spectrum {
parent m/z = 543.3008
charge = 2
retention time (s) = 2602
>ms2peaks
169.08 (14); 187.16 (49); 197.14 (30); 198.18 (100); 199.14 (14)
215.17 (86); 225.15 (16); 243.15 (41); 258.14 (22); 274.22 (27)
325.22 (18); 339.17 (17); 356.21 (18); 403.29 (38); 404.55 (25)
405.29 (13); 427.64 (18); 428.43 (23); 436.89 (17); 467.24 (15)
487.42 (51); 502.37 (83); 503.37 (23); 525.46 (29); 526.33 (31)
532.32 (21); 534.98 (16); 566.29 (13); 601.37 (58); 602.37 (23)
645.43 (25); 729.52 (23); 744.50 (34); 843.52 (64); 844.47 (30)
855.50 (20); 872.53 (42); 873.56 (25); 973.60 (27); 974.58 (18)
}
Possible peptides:
1. EINQVVEVR (0.99)
Chemical formula: C46H80N14O16
Monoisotopic mass: 1084.5877 Da
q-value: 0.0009
Neutral mass: 1084.587 Da
Annotated peaks: 274.22 (y2 +VR); 403.29 (y3 +E); 502.37 (y4 +V); 601.37 (y5 +V); 729.52 (y6 +Q); 843.52 (y7 +N); 243.15 (b2 +EI); 225.15 (b2-H2O); 339.17 (b3-H2O); 467.24 (b4-H2O); 566.29 (b5-H2O); 215.17 (a2); 503.37 (y4 isotope); 602.37 (y5 isotope); 844.47 (y7 isotope)

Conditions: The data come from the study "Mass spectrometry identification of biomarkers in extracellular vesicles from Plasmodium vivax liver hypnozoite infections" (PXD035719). Sample details: material: plasma extracellular vesicles. The digestion used trypsin. The instrument was Orbitrap Fusion Lumos, and the fragmentation method was HCD. Fragment tolerance: 0.5 m/z.